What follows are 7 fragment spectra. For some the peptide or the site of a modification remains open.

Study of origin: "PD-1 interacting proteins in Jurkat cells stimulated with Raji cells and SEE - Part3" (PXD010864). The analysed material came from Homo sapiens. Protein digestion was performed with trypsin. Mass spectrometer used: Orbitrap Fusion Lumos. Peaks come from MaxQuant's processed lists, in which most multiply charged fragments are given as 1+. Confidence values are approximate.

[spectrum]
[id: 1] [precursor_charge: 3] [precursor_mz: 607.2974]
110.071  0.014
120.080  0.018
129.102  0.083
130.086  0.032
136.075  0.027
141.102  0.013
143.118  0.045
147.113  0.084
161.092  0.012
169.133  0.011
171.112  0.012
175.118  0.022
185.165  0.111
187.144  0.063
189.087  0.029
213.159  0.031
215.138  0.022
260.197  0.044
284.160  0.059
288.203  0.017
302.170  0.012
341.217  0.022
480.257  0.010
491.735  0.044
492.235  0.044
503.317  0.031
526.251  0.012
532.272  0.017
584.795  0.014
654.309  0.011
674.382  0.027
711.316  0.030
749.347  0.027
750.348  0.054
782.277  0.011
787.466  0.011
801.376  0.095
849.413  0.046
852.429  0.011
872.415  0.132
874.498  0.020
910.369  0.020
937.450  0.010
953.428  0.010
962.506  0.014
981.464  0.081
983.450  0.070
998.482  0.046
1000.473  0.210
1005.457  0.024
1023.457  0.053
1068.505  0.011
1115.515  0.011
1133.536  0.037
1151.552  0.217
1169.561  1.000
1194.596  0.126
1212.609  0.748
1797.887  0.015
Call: unassigned

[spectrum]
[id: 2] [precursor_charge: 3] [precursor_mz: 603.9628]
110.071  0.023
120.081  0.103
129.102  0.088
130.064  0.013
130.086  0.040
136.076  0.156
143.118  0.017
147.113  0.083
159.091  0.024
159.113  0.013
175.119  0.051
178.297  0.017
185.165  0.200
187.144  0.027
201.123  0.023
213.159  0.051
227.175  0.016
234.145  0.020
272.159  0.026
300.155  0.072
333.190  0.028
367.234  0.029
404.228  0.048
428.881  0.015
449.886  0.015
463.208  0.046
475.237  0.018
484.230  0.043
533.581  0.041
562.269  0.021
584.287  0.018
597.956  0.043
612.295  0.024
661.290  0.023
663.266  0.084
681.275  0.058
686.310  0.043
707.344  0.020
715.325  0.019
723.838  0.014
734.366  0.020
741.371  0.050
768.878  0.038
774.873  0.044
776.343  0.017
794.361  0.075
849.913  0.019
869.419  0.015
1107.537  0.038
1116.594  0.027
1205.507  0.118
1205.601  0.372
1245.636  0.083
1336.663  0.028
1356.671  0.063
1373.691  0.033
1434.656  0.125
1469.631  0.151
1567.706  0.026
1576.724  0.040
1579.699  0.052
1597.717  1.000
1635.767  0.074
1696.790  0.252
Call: LVYLVENPGGYVAYSK + a calcium ion in place of two protons (+37.947 Da) (site open)
Probability: 35%
Peak annotations: 147.113 y(1), 234.145 y(2), 661.290 y(12)²⁺, 1434.656 y(13), 1597.717 y(14), 1696.790 y(15), 213.159 b(2), 1576.724 b(14), 129.102 y(1)-H2O, 130.086 y(1)-NH3, 1579.699 y(14)-H2O, 185.165 a(2), 597.956 prec-H2O³⁺, 136.076 immonium Y

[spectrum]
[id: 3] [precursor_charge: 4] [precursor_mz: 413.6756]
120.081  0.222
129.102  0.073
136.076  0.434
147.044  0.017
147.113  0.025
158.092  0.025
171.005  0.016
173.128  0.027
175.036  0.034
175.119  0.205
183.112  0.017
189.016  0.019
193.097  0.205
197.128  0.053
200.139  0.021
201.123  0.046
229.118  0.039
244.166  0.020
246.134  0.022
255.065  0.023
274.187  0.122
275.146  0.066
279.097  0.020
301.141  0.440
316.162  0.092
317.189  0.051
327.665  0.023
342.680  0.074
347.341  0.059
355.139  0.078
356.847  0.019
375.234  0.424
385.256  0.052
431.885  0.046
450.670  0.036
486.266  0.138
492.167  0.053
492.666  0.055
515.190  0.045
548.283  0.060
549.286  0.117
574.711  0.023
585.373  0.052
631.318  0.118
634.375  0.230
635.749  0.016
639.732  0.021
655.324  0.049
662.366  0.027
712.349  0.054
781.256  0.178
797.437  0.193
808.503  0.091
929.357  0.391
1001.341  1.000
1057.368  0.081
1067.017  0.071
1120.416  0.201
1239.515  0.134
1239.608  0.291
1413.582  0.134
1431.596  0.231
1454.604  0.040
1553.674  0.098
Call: GYAFNHSADFETVR with a calcium ion in place of two protons (+37.947 Da); the site is not settled
Probability: 40%
Peak annotations: 175.119 y(1), 274.187 y(2), 375.234 y(3), 1431.596 y(12), 1001.341 b(9), 574.711 b(10)²⁺, 158.092 y(1)-NH3, 486.266 y(4)-H2O, 1413.582 y(12)-H2O, 492.167 b(9)-H2O²⁺, 492.666 b(9)-NH3²⁺, 193.097 a(2), 173.128 internal TV-CO, 183.112 internal TV-H2O, 201.123 internal TV, 120.081 immonium F, 136.076 immonium Y

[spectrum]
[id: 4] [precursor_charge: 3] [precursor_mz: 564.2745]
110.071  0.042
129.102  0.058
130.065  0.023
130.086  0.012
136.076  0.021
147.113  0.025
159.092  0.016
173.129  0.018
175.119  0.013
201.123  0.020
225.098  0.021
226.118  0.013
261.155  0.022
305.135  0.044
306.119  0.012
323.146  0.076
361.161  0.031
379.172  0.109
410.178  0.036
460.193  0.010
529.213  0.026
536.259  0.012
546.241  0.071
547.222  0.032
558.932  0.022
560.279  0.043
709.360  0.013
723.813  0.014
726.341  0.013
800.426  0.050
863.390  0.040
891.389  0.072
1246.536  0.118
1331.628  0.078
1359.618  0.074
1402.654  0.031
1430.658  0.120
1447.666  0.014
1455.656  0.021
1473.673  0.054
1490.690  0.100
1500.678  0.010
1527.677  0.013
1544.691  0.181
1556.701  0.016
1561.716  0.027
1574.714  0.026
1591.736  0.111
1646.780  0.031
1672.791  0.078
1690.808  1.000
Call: VTAQGPGLEPSGNIANK, carrying a calcium ion in place of two protons (+37.947 Da) at an undetermined site
Probability: 40%
Peak annotations: 147.113 y(1), 261.155 y(2), 800.426 y(8), 1490.690 y(15), 1591.736 y(16), 201.123 b(2), 891.389 b(9), 1246.536 b(13), 1359.618 b(14), 1430.658 b(15), 1544.691 b(16), 129.102 y(1)-H2O, 130.086 y(1)-NH3, 1473.673 y(15)-NH3, 1574.714 y(16)-NH3, 1527.677 b(16)-NH3, 173.129 a(2), 863.390 a(9), 1331.628 a(14), 1402.654 a(15), 1690.808 prec

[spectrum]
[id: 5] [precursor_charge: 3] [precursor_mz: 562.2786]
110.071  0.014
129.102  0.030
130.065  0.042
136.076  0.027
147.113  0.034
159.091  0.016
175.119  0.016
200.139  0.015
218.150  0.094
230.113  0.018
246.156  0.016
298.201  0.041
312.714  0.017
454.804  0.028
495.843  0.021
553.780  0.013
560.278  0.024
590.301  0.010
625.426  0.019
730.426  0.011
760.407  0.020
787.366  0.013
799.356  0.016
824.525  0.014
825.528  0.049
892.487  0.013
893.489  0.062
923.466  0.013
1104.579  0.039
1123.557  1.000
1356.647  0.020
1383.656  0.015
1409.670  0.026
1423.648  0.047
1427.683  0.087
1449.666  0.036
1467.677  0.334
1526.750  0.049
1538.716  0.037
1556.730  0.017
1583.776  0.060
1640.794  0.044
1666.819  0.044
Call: TGVAVNKPAEFTVDAK with a calcium ion in place of two protons (+37.947 Da) (unlocalised)
Probability: 40%
Peak annotations: 147.113 y(1), 218.150 y(2), 1356.647 y(12), 1427.683 y(13), 1526.750 y(14), 1583.776 y(15), 1467.677 b(14), 1538.716 b(15), 129.102 y(1)-H2O, 200.139 y(2)-H2O, 1409.670 y(13)-H2O, 1449.666 b(14)-H2O

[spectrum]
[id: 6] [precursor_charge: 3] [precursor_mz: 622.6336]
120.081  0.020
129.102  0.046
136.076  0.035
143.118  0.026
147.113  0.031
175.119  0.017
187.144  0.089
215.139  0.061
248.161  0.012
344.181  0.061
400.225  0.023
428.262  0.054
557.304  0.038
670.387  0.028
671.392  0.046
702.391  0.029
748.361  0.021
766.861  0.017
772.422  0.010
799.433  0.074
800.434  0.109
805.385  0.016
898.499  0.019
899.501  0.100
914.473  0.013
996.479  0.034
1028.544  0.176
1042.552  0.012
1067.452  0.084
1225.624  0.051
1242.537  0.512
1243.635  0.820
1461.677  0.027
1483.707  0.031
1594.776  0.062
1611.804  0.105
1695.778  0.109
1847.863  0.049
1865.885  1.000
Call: GIYAYGFEKPSAIQQR with a calcium ion in place of two protons (+37.947 Da) (unlocalised)
Probability: 40%
Peak annotations: 175.119 y(1), 702.391 y(6), 400.225 y(7)²⁺, 1461.677 y(12), 766.861 y(13)²⁺, 1695.778 y(14), 1067.452 b(9), 143.118 a(2), 1865.885 prec, 120.081 immonium F, 136.076 immonium Y

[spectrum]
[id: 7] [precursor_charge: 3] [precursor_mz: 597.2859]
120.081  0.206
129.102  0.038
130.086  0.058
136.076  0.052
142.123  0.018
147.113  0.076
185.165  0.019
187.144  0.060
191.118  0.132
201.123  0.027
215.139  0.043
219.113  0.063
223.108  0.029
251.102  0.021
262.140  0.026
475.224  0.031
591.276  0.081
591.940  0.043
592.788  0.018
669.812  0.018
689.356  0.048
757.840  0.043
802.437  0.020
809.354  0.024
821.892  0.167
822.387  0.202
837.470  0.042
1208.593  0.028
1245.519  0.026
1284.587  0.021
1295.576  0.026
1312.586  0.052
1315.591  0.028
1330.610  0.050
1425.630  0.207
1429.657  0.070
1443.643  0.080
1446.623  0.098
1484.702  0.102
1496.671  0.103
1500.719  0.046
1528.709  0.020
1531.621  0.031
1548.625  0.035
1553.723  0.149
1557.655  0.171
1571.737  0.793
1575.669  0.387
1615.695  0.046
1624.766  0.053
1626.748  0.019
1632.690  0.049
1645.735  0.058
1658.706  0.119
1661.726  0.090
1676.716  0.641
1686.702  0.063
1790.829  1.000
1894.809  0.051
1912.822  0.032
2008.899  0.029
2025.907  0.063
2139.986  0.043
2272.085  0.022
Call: FASFEAQGALANIAVDK and a calcium ion in place of two protons (+37.947 Da), position not fixed by the fragments
Probability: 25%
Peak annotations: 147.113 y(1), 262.140 y(2), 1484.702 y(14), 1571.737 y(15), 821.892 y(16)²⁺, 219.113 b(2), 1245.519 b(12), 1528.709 b(15), 129.102 y(1)-H2O, 130.086 y(1)-NH3, 1553.723 y(15)-H2O, 1624.766 y(16)-H2O, 191.118 a(2), 1500.719 a(15), 591.276 prec-H2O³⁺, 120.081 immonium F, 822.387 y(16)²⁺ 13C